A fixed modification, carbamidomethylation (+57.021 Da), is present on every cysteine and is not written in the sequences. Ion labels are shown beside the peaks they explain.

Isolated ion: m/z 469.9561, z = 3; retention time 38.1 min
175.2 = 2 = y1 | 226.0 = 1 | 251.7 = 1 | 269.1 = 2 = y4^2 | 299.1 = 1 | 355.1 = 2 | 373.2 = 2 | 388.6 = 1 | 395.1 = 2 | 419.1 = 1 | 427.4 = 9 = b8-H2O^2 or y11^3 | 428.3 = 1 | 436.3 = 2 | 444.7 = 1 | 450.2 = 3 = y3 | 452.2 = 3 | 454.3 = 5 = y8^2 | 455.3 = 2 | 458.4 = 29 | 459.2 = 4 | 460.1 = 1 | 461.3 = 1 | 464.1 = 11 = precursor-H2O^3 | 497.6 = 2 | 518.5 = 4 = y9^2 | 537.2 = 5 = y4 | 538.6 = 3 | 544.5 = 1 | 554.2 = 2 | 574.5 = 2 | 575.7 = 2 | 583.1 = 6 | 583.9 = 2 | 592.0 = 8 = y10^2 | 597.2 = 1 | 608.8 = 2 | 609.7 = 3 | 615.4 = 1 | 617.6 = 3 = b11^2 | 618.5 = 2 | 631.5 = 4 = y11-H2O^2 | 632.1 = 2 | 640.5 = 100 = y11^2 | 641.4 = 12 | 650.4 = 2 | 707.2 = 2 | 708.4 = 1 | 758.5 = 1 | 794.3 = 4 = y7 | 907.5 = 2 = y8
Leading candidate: KPFKLSGLSFKR (very strong, 99%)
Modifications: none
Theoretical neutral mass: 1406.8398 Da
Mass error: +4.7 ppm
Intensity explained: 61%
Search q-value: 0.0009
Species: Homo sapiens
Neutral mass: 1406.846 Da

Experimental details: Taxonomy: Homo sapiens. Experimental condition: material: cultured cells; health: colorectal cancer; mixed cell lines: SW480 (non-metastatic) and SW620 (metastatic). Digestion of the proteins employed trypsin. For these measurements the instrument was LTQ Orbitrap Velos. Low-resolution MS/MS; allow 0.5 m/z on fragment masses.